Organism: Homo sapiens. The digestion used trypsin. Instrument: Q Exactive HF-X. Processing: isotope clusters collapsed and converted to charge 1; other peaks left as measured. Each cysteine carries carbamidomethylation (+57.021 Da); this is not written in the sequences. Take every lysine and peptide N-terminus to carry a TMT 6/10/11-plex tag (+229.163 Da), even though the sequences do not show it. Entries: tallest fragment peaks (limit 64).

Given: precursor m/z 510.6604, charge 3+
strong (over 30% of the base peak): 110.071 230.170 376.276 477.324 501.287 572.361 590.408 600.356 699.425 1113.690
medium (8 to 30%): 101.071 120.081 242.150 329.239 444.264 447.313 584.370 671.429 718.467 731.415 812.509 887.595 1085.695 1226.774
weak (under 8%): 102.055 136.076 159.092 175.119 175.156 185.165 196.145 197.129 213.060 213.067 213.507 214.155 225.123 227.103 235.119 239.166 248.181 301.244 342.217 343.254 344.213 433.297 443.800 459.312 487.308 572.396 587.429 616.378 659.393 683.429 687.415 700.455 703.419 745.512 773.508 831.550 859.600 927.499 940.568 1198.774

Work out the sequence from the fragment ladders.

Given a precursor m/z of 510.6604 and a charge of 3+, the neutral mass equals 1528.959 Da.

For the y series, read from the C-terminus and start from water plus a proton (19.018):
y1 376.276: +357.258 = K(+229.16)
y2 477.324: +101.048 = T
y3 590.408: +113.084 = L/I
y4 718.467: +128.059 = Q
y5 831.550: +113.083 = L/I
From the final y ion to the whole peptide (MH+): 698.42 = a gap of unknown composition

From the N-terminus, the b series, with one proton (1.007) as its origin:
b1 329.239: +328.232 = V with the terminal +229.16
b2 444.264: +115.025 = D
b3 501.287: +57.023 = G
b4 600.356: +99.069 = V
b5 699.425: +99.069 = V
b6 812.509: +113.084 = L/I
b7 940.568: +128.059 = Q
How far from the last b ion to MH+ minus water? 571.39 = a gap of unknown composition

VDGVVIQLTK matches; calculated mass 1528.959 Da. These steps cannot tell L from I.

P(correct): 99%
Annotated peaks:
m/z 101.071: immonium Q
m/z 214.155: internal IQ-CO
m/z 230.170: intact tag
m/z 239.166: y2 2+
m/z 242.150: internal IQ
m/z 301.244: a1
m/z 329.239: b1
m/z 376.276: y1
m/z 444.264: b2
m/z 459.312: y2-H2O
m/z 477.324: y2
m/z 501.287: b3
m/z 572.361: a4
m/z 572.396: y3-H2O
m/z 590.408: y3
m/z 600.356: b4
m/z 671.429: a5
m/z 699.425: b5
m/z 700.455: y4-H2O
m/z 718.467: y4
m/z 812.509: b6
m/z 831.550: y5
m/z 940.568: b7